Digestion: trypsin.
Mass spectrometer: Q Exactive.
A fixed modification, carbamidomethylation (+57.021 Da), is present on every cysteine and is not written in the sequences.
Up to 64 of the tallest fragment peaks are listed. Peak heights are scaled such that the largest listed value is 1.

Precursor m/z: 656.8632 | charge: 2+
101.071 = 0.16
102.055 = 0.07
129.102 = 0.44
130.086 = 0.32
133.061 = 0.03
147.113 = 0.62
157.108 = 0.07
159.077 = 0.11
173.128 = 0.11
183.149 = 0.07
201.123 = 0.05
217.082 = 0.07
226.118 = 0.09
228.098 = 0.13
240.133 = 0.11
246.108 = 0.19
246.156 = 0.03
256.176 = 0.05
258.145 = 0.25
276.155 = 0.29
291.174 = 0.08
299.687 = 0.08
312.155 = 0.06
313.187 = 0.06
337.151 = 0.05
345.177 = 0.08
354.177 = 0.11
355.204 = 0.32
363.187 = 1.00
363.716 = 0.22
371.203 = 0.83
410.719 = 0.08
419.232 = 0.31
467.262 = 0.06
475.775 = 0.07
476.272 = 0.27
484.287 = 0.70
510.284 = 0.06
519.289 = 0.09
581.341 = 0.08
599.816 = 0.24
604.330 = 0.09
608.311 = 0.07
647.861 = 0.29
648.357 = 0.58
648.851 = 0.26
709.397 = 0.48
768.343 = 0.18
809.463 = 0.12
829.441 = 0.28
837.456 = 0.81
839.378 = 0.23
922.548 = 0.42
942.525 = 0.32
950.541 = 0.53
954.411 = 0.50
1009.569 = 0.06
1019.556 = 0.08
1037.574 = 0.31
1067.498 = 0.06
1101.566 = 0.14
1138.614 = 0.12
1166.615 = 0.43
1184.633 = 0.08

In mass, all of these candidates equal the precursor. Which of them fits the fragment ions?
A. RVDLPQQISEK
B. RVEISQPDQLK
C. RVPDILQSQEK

Option A: RVDLPQQISEK.

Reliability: 99%
What each peak is: y1 147.113, y2 276.155, y3 363.187, y4 476.272, y5 604.330, y7 829.441, y8 942.525, b2 256.176, b3 371.203, b4 484.287, b5 581.341, b5++ 291.174, b6 709.397, b6++ 355.204, b7 837.456, b7++ 419.232, b8 950.541, b8++ 475.775, b9 1037.574, b9++ 519.289, b10 1166.615, y1-H2O 129.102, y1-NH3 130.086, y2-H2O 258.145, y3-H2O 345.177, y10-H2O 1138.614, b3-NH3 354.177, b4-NH3 467.262, b7-NH3++ 410.719, b9-H2O 1019.556, b9-H2O++ 510.284, a7 809.463, a8 922.548, p-H2O++ 647.861, p-NH3++ 648.357, int. IS-CO 173.128, int. IS 201.123, int. SE 217.082, int. PQ 226.118, imm. Q 101.071, imm. E 102.055